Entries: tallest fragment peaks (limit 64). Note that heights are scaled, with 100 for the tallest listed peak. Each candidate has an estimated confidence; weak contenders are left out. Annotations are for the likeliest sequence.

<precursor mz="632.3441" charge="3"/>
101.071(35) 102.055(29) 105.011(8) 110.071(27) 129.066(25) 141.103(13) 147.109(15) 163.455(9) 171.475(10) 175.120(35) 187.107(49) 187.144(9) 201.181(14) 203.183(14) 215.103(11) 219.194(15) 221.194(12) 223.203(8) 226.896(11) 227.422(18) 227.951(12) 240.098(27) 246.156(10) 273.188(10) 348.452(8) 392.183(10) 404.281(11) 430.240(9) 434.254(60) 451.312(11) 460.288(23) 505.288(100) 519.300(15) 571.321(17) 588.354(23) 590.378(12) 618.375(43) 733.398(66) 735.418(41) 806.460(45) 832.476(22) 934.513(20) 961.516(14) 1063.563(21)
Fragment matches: y1 (175.120); y2 (246.156); y4 (460.288); y5 (588.354); y6 (735.418); y7 (806.460); y8 (934.513); y9 (1063.563); b1 (434.254); b2 (505.288); b3 (618.375); b4 (733.398); b5 (832.476); b6 (961.516); y5-NH3 (571.321); a3 (590.378); int. N[+0.9840]V-CO (187.107); int. N[+0.9840]V (215.103); imm(Q) (101.071); imm(E) (102.055)
Top candidate: [+304.2054]-EAIN[+0.9840]VEQAFQTIAR
How sure: very strong
Modified residues: an iTRAQ 8-plex tag on the N-terminus and deamidation on N4 | Formula: C76[13C]7H135N22[15N]O27 | Monoisotopic mass: 1894.0103 Da | Precursor error: +0.1 ppm | Share of listed intensity explained: 68% | Bond coverage: 12 of 13 | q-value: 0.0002 | Source protein: Ras-related protein Rab-7a (RAB7A, A0A452DMR1) | Position in protein: 158-171 | Species: Capra hircus | Precursor neutral mass: 1894.010 Da | Order not fixed by the main ion series: T11-I12

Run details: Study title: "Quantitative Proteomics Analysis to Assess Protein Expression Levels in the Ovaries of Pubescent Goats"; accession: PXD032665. Sample organism: Capra hircus. Sample details: strain: Anhui white goat; material: ovary; itraq mix: prepubertal and pubertal ovaries. Cleaved with trypsin. MS/MS acquired on Q Exactive HF.